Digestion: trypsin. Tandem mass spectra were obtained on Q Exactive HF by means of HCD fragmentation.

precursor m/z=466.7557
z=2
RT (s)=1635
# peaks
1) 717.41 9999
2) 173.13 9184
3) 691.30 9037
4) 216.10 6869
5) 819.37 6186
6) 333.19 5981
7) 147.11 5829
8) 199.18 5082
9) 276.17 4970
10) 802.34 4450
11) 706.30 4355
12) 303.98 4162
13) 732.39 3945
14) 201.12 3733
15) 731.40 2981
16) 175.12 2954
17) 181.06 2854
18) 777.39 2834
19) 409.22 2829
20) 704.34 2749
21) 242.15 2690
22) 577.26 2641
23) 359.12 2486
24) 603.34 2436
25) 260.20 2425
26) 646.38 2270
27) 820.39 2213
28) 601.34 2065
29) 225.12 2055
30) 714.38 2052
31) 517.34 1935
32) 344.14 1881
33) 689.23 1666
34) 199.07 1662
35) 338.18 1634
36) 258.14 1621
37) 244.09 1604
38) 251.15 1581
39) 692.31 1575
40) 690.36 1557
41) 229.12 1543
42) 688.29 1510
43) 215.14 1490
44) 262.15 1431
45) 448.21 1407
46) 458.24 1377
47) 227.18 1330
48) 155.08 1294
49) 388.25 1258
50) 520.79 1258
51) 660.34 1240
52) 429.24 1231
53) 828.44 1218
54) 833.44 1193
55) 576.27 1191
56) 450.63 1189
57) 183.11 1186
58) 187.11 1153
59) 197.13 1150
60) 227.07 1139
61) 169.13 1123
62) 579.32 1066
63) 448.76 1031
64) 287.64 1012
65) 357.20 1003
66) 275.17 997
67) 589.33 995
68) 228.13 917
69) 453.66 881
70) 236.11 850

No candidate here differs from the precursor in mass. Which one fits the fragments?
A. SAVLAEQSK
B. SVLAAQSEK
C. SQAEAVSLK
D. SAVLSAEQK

C: SQAEAVSLK. Matched fragment ions of the b and y series: 3 for A, 2 for B, 6 for C and 4 for D.

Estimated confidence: high
Peak identities:
m/z 147.11: y1
m/z 199.07: b2-NH3
m/z 215.14: y4-NH3²⁺
m/z 216.10: b2
m/z 260.20: y2
m/z 517.34: y5
m/z 646.38: y6
m/z 717.41: y7
m/z 828.44: y8-NH3